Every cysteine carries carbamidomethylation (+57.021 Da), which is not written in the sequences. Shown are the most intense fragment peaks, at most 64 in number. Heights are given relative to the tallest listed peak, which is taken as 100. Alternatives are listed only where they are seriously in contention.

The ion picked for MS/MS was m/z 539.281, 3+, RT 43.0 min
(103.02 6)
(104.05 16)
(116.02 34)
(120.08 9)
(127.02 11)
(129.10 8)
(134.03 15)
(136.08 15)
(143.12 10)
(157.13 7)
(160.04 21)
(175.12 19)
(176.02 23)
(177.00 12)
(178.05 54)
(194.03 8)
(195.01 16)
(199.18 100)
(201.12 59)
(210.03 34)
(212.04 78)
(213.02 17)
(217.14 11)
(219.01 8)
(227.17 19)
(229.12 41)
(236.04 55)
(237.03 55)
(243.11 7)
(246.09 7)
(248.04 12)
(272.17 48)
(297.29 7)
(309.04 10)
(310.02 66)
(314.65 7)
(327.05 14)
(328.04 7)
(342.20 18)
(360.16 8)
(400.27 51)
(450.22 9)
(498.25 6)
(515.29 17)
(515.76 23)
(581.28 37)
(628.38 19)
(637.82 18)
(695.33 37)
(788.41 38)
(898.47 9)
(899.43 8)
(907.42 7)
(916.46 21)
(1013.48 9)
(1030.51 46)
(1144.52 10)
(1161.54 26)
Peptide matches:
1. IIDIMNQCIDKPR (prob. 0.99)
Mods: only the fixed ones | Matched intensity: 52% | Bond coverage: 11 of 12 | Neutral mass: 1614.821 Da | Residues whose order the peaks leave open: none
What each peak is:
mz,ion
104.05,imm(M)
175.12,y1
199.18,a2
201.12,internal ID-CO
227.17,b2
229.12,internal ID
243.11,internal NQ
246.09,internal MN
272.17,y2
342.20,b3
360.16,internal DIM
400.27,y3
450.22,y7-NH3²⁺
515.29,y4
515.76,y8²⁺
581.28,y9²⁺
628.38,y5
637.82,y10²⁺
695.33,y11²⁺
788.41,y6
899.43,y7-NH3
916.46,y7
1013.48,y8-NH3
1030.51,y8
1144.52,y9-NH3
1161.54,y9

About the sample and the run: enzyme=trypsin. The instrument was Q Exactive, and the fragmentation method was HCD.